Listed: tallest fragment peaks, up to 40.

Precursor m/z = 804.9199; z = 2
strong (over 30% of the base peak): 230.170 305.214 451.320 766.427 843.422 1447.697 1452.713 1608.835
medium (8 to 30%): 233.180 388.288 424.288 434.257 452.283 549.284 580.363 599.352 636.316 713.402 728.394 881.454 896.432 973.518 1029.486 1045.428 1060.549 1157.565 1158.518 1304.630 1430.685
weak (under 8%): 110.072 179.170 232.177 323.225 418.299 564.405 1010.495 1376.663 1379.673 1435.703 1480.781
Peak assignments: 451.320 is y_1, 580.363 is y_2, 766.427 is y_4, 881.454 is y_5, 1010.495 is y_6, 1157.565 is y_7, 452.283 is b_1, 599.352 is b_2, 728.394 is b_3, 843.422 is b_4, 1029.486 is b_6, 1158.518 is b_7, 424.288 is a_1, 1608.835 is parent, 305.214 is whole tag
Peptide: [TMTpro]-FFEDGEEK[TMTpro] (prob. 0.99)
Modifications: a TMTpro tag on the N-terminus and a TMTpro tag on K8
Calculated monoisotopic mass: 1607.8328 Da
Cleavages seen: 6 of 7
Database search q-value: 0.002
Species: Python bivittatus
Observed mass: 1607.825 Da
Stretches of unproven order: G5-E6

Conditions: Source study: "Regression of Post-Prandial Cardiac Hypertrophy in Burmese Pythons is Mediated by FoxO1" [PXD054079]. Taxonomy: Python bivittatus. Sample details: material: heart ventricle tissue; mixed: pooled feeding timepoints (TMT multiplex). Protein digestion was performed with trypsin. MS instrument: Q Exactive HF-X. Note that fragments of known charge are reported as if singly charged.